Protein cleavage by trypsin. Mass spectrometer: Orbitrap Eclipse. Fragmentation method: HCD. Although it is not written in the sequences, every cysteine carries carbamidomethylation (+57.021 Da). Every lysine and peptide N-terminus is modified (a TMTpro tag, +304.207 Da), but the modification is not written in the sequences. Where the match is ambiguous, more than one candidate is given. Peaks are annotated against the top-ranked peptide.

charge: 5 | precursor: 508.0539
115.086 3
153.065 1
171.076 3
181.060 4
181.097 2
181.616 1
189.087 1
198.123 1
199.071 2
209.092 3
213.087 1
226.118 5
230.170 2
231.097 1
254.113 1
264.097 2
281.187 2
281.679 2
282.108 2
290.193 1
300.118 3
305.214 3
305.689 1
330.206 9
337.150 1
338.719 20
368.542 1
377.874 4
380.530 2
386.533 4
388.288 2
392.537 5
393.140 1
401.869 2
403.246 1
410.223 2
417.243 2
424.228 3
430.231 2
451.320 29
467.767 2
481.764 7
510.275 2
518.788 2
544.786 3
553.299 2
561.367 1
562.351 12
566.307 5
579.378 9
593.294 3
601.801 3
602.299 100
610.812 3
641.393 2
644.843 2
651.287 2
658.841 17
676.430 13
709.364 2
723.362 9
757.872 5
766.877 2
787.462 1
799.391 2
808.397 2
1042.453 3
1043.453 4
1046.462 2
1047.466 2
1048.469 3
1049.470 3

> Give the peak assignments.
171.076,internal-TS-18
189.087,internal-TS
198.123,internal-PQ-28
213.087,internal-TE-18
226.118,internal-PQ
231.097,internal-TE
281.679,y2-17^2+
290.193,y2^2+
305.214,tag ion
330.206,y3-17^2+
338.719,y3^2+
417.243,b5^2+
451.320,y1
481.764,b6^2+
510.275,b7^2+
544.786,b8-98^2+
561.367,y2-18
562.351,y2-17
579.378,y2
602.299,b9-98^2+
651.287,b9^2+
658.841,b10-98^2+
676.430,y3
723.362,b11-98^2+
766.877,b12-98^2+
787.462,y4-18

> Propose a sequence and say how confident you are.
SRPTSEGS[Phospho]DIESTEPQK (prob. 99%)

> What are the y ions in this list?
y1, y2 and y3.

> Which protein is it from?
La-related protein 7 (LARP7, Q4G0J3), residues 254 to 270.

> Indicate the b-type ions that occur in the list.
b5, b6, b7 and b9.

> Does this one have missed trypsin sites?
None.